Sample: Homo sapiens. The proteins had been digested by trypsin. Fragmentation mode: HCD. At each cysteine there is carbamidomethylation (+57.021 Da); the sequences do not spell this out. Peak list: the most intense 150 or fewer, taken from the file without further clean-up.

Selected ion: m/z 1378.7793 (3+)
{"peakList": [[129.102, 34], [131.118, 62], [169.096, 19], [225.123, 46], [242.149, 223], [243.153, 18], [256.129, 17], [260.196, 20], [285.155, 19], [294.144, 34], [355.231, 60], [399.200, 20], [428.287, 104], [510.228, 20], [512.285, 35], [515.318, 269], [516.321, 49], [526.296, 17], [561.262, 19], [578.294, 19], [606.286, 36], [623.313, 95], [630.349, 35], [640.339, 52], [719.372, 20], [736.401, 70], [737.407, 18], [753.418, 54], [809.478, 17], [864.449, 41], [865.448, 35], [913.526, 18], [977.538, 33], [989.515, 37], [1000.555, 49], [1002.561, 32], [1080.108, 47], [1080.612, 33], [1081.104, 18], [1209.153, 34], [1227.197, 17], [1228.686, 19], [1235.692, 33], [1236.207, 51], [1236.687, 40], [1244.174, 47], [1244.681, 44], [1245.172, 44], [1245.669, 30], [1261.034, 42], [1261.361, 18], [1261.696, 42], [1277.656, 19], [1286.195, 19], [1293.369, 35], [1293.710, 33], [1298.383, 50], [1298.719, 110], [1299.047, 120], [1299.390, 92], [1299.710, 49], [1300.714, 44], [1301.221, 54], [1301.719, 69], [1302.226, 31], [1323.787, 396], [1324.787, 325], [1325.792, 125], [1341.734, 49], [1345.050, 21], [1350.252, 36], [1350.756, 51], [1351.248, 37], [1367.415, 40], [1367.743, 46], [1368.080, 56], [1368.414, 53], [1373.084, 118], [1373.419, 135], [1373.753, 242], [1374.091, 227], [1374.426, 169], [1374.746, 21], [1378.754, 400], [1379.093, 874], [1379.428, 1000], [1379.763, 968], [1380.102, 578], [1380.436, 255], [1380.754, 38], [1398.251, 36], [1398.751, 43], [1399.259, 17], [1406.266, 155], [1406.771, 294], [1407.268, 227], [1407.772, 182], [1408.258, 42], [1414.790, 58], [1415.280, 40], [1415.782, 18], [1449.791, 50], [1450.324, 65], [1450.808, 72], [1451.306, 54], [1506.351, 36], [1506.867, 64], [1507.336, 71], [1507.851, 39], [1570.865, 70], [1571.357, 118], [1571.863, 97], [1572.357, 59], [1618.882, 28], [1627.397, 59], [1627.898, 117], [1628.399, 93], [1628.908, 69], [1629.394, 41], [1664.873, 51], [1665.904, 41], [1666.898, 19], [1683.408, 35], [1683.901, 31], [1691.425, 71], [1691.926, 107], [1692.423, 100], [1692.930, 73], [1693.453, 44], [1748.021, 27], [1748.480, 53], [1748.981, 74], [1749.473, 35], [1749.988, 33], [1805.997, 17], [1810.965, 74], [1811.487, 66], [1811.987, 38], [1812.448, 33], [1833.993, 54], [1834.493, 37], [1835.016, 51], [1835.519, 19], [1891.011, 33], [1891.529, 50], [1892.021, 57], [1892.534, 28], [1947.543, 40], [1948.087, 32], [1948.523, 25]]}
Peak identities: y2 +LK (260.196), y4 +PA (428.287), y5 +S (515.318), y6 +D (630.349), y9 +GLL (913.526), y10 +S (1000.555), y13 +PLL (1323.787), y16 +PED (1664.873), y20^2+ (1080.108), y23^2+ +AQE (1244.174), y25^2+ +VL (1350.252), y27^2+ +AQ (1449.791), y28^2+ +L (1506.351), y29^2+ +E (1570.865), y30^2+ +L (1627.397), y31^2+ +Q (1691.425), y32^2+ +L (1748.021), y36^3+ (1298.383), b2 +LQ (242.149), b3 +L (355.231), b5 +NG (526.296), b6 +N (640.339), b7 +L (753.418), b11 (1236.687), b22^2+ (1235.692), b25^2+ +PED (1406.266), y1-18 (129.102), y25-17^2+ (1341.734), y30-17^2+ (1618.882), b2-17 (225.123), b6-17 (623.313), b7-17 (736.401), b8-17 (864.449), b9-17 (977.538), b22-17^2+ (1227.197), parent-17^3+ (1373.084), int. PA (169.096), int. SPA (256.129), int. LNG (285.155), b2 isotope (243.153), y5 isotope (516.321), b7-17 isotope (737.407), b8-17 isotope (865.448), y20^2+ isotope (1080.612), y20^2+ 2nd isotope (1081.104), y23^2+ isotope (1244.681), y23^2+ 2nd isotope (1245.172), y23^2+ 3rd isotope (1245.669), y36^3+ isotope (1298.719), y36^3+ 2nd isotope (1299.047), y36^3+ 3rd isotope (1299.390), y13 isotope (1324.787), y13 2nd isotope (1325.792), y25^2+ isotope (1350.756), y25^2+ 2nd isotope (1351.248), parent-17^3+ isotope (1373.419), parent-17^3+ 2nd isotope (1373.753), parent-17^3+ 3rd isotope (1374.091), b25^2+ isotope (1406.771), b25^2+ 2nd isotope (1407.268), b25^2+ 3rd isotope (1407.772), y29^2+ isotope (1571.357), y29^2+ 2nd isotope (1571.863), y29^2+ 3rd isotope (1572.357), y30^2+ isotope (1627.898), y30^2+ 2nd isotope (1628.399), y30^2+ 3rd isotope (1628.908), y31^2+ isotope (1691.926), y31^2+ 2nd isotope (1692.423), y31^2+ 3rd isotope (1692.930)
Match: LQLNGNLQLELAQVLAQERPKLPEDPLLSGLLDSPALK (99%)
PTMs: none; Chemical formula: C185H313N49O57; Error: +1.5 ppm; Intensity explained: 46%; From protein: Fatty acid synthase (FASN, P49327); Taxon: Homo sapiens